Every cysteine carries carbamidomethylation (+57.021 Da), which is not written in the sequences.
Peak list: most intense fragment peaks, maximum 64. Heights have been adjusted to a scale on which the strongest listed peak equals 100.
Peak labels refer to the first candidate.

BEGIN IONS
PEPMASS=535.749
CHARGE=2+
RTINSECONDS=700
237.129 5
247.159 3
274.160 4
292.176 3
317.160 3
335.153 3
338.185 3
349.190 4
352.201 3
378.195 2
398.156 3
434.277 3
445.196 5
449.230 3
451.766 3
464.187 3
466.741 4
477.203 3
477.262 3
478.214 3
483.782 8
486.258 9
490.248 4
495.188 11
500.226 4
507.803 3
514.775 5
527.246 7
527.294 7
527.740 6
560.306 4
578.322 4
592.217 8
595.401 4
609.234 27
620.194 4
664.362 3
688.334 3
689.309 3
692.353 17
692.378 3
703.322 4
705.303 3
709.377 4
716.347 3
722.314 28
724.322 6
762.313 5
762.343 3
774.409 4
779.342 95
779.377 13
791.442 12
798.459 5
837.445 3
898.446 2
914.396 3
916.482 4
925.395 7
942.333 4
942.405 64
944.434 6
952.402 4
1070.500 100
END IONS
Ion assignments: {"335.153": "y2", "495.188": "y3", "609.234": "y4", "722.314": "y5", "779.342": "y6", "942.405": "y7", "349.190": "b3", "705.303": "y5-NH3", "762.313": "y6-NH3", "925.395": "y7-NH3", "274.160": "b2-H2O", "527.246": "parent-NH3++", "1070.500": "parent", "445.196": "internal-GLNC"}
Sequences that fit:
* KYGLNCCR: high
Chemical formula: C43H71N15O13S2
Theoretical neutral mass: 1069.4797 Da
Explained intensity: 62%
Residues the ladder does not order: C7-R8

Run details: Material from Arabidopsis thaliana was analysed. Sample details: material: seedlings; time: 10 days; extract: anti-GFP immunoprecipitation. The digestion used trypsin. Fragment spectra were generated by CID and measured on timsTOF Pro.